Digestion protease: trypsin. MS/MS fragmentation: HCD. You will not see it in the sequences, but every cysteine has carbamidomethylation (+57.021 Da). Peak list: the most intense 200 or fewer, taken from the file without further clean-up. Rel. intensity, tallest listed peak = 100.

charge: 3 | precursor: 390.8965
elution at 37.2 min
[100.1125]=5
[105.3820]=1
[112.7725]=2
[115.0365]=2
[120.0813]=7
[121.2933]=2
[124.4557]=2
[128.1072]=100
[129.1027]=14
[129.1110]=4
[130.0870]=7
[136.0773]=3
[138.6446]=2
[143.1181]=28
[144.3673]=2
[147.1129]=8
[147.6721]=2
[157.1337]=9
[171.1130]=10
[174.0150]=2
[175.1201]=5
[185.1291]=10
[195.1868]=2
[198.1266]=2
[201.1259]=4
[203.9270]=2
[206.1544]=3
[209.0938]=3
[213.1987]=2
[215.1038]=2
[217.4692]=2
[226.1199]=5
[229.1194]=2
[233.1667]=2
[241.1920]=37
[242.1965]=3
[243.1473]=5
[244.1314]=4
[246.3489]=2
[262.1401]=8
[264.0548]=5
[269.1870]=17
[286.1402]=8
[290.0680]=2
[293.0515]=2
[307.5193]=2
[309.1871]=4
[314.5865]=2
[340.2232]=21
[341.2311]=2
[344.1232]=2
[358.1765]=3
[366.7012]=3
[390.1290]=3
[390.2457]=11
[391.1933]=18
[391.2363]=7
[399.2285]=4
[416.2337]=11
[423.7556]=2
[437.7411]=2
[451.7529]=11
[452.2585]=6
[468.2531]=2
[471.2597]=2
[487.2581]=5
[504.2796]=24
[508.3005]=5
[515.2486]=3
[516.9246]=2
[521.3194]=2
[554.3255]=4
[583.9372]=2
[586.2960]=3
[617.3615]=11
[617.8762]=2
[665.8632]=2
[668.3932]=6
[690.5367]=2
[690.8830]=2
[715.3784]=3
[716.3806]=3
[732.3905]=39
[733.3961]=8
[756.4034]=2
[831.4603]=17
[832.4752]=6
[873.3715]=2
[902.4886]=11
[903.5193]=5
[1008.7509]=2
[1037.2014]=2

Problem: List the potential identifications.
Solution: {"(ac)-IIAVDINKDK": 0.99}

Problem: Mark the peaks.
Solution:
128.1072	a1
732.3905	y6
241.1920	a2
143.1181	int AV-CO
504.2796	y4
340.2232	b3
269.1870	b2
831.4603	y7
129.1027	y1-H2O
451.7529	y8^2
416.2337	y7^2
617.3615	y5
902.4886	y8
185.1291	int IA
171.1130	int AV
157.1337	int IA-CO
147.1129	y1
733.3961	y6 13C
286.1402	int AVD
262.1401	y2
130.0870	y1-NH3
452.2585	y8^2 13C
243.1473	int NK
487.2581	y4-NH3
508.3005	y9^2
201.1259	int DI-CO
309.1871	y5^2
244.1314	y2-H2O
399.2285	int IAVD
129.1110	a1 13C
554.3255	b5
358.1765	int NKD
715.3784	y6-NH3
242.1965	a2 13C
366.7012	y6^2
215.1038	int VD
229.1194	int DI
471.2597	int DINK

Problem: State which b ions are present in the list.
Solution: b2, b3 and b5.

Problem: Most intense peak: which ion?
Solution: At m/z 128.1072 the ion is a1, which denotes the first residue (I), charge 1+, minus CO.

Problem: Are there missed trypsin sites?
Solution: Missed sites: 1, after K8.

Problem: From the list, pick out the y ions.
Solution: y1, y2, y4, y5, y6, y7, y8 and y9.